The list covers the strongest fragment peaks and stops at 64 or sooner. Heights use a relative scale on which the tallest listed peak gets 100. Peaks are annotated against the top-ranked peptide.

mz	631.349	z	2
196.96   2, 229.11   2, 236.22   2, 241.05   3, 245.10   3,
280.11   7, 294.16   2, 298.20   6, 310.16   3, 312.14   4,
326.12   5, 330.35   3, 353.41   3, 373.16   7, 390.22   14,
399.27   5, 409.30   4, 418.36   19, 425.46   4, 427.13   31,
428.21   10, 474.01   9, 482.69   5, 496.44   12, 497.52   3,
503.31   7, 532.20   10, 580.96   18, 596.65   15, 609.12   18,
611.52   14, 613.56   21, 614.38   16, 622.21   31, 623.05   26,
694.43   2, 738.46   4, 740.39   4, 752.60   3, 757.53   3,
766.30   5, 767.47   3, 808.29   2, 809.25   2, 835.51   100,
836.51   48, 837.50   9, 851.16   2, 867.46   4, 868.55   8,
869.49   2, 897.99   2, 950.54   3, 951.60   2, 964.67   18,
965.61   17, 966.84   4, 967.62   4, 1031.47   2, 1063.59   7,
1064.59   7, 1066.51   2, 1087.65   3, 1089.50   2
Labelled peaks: b3-18 (280.11), y2-18 (294.16), b3 (298.20), y2 (312.14), a4 (399.27), b4-18 (409.30), y7^2 (418.36), y3 (425.46), b4 (427.13), b4 isotope (428.21), y8-18^2 (474.01), y4 (496.44), y4 isotope (497.52), y9^2 (532.20), y10^2 (580.96), p-18^2 (622.21), y7 (835.51), y7 isotope (836.51), b9 (950.54), b9 isotope (951.60), y8 (964.67), y9 (1063.59), b10 (1087.65)
Leading candidate: TPVEPE(me)VAIHR
Reliability: fair, 75%
Measured neutral mass: 1260.683 Da

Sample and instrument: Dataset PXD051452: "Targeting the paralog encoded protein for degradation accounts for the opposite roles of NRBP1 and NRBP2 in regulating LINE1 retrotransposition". Taxonomy: Homo sapiens. Sample details: strain: MCF-7; material: cells; extract: immunoprecipitate, in-gel trypsin digest. The protease here was trypsin. MS2 resolution: low (0.5 m/z tolerance).